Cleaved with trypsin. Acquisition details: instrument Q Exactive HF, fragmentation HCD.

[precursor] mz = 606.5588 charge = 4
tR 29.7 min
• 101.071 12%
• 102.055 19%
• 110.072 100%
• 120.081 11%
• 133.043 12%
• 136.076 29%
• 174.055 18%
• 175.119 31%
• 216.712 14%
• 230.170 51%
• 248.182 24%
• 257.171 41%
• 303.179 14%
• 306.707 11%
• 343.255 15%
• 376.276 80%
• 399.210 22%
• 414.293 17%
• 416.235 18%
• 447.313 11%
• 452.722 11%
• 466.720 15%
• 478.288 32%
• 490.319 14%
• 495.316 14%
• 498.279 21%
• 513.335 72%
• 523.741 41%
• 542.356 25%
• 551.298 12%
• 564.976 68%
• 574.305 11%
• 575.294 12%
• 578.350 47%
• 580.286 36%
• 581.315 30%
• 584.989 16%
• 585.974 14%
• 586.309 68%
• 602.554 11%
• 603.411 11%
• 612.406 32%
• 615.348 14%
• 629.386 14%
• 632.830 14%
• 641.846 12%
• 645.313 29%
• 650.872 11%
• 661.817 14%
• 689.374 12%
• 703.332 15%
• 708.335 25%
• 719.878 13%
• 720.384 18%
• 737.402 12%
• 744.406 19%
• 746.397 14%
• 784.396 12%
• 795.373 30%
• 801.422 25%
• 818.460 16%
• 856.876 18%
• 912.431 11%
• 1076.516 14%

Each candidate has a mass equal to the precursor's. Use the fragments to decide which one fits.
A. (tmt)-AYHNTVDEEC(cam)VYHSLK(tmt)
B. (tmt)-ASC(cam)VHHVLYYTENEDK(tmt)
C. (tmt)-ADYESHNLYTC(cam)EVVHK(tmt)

C fits best.

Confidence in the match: 99%
Peak annotations: 376.28 y_1; 513.34 y_2; 257.17 y_2++; 612.41 y_3; 306.71 y_3++; 551.30 y_7++; 632.83 y_8++; 689.37 y_9++; 746.40 y_10++; 416.24 b_2; 708.34 b_4; 795.37 b_5; 466.72 b_6++; 523.74 b_7++; 580.29 b_8++; 661.82 b_9++; 856.88 b_12++; 703.33 b_10-H2O++; 102.06 imm E; 110.07 imm H; 133.04 imm C(cam); 136.08 imm Y; 230.17 cleaved tag